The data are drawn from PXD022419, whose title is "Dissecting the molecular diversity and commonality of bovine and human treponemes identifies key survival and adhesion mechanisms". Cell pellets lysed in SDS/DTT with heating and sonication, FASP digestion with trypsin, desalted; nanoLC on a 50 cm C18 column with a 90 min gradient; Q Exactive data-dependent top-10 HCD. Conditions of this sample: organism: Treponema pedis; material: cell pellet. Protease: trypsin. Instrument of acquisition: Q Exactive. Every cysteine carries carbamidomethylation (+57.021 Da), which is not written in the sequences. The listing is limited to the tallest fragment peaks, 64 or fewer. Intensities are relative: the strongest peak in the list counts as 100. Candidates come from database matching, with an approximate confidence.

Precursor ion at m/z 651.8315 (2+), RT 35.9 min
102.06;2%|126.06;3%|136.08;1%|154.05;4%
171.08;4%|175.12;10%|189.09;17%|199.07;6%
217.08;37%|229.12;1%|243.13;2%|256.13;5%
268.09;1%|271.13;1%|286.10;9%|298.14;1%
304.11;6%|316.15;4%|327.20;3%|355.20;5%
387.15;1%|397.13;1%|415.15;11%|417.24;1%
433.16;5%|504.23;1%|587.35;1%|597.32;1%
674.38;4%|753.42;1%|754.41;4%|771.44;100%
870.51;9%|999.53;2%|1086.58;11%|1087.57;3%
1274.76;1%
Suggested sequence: SESEVPSAVLER [almost certain, 99%]
Mods: none; Formula: C54H91N15O22; Calculated mass: 1301.6463 Da; Mass error: +1.6 ppm; Share of listed intensity explained: 90%; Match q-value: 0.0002; Precursor neutral mass: 1301.648 Da
Peak assignments:
- y1, 175.12
- y3, 417.24
- y5, 587.35
- y6, 674.38
- y7, 771.44
- y8, 870.51
- y10, 1086.58
- b2, 217.08
- b3, 304.11
- b4, 433.16
- y7-H2O, 753.42
- y7-NH3, 754.41
- b2-H2O, 199.07
- b3-H2O, 286.10
- b4-H2O, 415.15
- a2, 189.09
- internal EV, 229.12
- internal LE, 243.13
- internal PSA, 256.13
- internal SEV-H2O, 298.14
- internal SEV, 316.15
- internal VPSA, 355.20
- internal PSAVLE, 597.32
- immonium E, 102.06